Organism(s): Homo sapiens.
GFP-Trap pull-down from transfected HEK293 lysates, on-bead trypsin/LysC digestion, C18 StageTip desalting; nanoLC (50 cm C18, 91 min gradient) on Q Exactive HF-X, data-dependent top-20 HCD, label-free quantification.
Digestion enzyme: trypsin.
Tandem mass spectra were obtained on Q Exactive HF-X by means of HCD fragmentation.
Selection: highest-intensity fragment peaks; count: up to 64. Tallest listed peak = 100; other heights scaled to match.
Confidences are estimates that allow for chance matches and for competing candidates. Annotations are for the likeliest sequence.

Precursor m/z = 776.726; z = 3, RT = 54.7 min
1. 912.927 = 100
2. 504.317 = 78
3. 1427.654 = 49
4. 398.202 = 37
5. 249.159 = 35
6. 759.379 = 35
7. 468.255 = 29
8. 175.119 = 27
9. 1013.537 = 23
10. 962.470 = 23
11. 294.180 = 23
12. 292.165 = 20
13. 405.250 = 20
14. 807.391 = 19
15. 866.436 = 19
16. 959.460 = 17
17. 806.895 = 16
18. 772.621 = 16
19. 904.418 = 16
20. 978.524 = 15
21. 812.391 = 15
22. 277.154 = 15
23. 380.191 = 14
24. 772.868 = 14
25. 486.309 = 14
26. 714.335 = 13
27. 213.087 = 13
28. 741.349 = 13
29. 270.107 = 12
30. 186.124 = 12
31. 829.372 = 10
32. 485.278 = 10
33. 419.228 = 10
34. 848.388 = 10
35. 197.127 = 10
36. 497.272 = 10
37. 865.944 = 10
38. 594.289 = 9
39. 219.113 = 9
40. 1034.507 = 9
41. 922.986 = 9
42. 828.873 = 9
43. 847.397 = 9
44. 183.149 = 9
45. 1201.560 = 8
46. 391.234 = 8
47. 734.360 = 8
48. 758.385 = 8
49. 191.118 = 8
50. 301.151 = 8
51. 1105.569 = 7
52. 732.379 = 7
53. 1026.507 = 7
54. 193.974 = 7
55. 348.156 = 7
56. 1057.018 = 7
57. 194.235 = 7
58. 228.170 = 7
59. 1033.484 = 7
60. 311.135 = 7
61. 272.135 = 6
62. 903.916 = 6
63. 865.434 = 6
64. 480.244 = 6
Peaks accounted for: 186.124 [GK internal]; 191.118 [FA-28 internal]; 197.127 [VP internal]; 213.087 [PD internal]; 219.113 [FA internal]; 228.170 [KV internal]; 249.159 [a2]; 270.107 [PDG internal]; 277.154 [b2]; 292.165 [YK internal]; 294.180 [y2]; 301.151 [DGK internal]; 391.234 [YKV internal]; 398.202 [PDGK internal]; 405.250 [b3]; 480.244 [y4]; 486.309 [b4-18]; 504.317 [b4]; 594.289 [y5]; 714.335 [y12^2+]; 741.349 [y6]; 806.895 [y14^2+]; 807.391 [y14^2+ 13C]; 812.391 [y7]; 903.916 [y16-18^2+]; 904.418 [y16-17^2+]; 912.927 [y16^2+]; 959.460 [y8]; 962.470 [y17^2+]; 1026.507 [y18^2+]; 1201.560 [y10]; 1427.654 [y12]
Likeliest peptide: LYKVPDGKPENQFAFNGEFK
Match probability: 99%
Elemental formula: C109H158N26O31
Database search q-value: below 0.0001
Source protein: Inorganic pyrophosphatase 2, mitochondrial (PPA2, Q9H2U2)
Organism: Homo sapiens
Measured neutral mass: 2327.156 Da